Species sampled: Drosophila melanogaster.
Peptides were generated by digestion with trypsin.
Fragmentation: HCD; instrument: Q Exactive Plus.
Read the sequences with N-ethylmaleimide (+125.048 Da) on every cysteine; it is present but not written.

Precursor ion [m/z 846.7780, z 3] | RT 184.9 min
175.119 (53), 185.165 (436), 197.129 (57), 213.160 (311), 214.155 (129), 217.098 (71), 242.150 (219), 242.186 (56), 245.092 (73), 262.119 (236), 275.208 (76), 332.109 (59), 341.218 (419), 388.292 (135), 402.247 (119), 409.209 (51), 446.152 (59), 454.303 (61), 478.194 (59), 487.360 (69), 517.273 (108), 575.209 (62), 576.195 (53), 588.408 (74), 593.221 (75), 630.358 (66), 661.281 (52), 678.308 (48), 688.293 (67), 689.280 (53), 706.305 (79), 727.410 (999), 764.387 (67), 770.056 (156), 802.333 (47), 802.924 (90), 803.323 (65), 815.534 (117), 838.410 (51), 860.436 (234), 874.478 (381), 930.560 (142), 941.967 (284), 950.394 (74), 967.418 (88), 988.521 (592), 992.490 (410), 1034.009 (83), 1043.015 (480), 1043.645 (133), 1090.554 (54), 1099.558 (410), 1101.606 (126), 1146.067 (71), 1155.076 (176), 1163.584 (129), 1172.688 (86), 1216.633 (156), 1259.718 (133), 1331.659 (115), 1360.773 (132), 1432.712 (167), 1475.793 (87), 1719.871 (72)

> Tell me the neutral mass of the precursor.
That works out to 2537.312 Da: (m/z − 1.00728) × 3.

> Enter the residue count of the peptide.
The peptide is 22 residues long.

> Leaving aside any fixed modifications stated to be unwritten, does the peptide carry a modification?
None to report.

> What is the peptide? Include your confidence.
VLQLTTYDEDTSELDNLTVLKK - 99%

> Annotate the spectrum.
185.165 (a2+), 213.160 (b2+), 214.155 (int LQ-CO), 242.150 (int LQ), 242.186 (int LK), 275.208 (y2+), 341.218 (b3+), 388.292 (y3+), 454.303 (b4+), 487.360 (y4+), 588.408 (y5+), 630.358 (y11++), 802.924 (y14++), 815.534 (y7+), 860.436 (y15++), 930.560 (y8+), 941.967 (y16++), 992.490 (y17++), 1034.009 (y18-H2O++), 1043.015 (y18++), 1043.645 (y9+), 1090.554 (y19-H2O++), 1099.558 (y19++), 1155.076 (y20-NH3++), 1163.584 (y20++), 1172.688 (y10+), 1259.718 (y11+), 1360.773 (y12+), 1475.793 (y13+), 1719.871 (y15+)

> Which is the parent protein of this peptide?
Vinculin (Vinc, O46037), residues 246 to 267.

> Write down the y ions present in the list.
y2, y3, y4, y5, y7, y8, y9, y10, y11, y12, y13, y14, y15, y16, y17, y18, y19 and y20.

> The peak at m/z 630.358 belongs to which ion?
The ion observed at m/z 630.358 is y11++. It represents the last 11 residues (SELDNLTVLKK), charge 2+.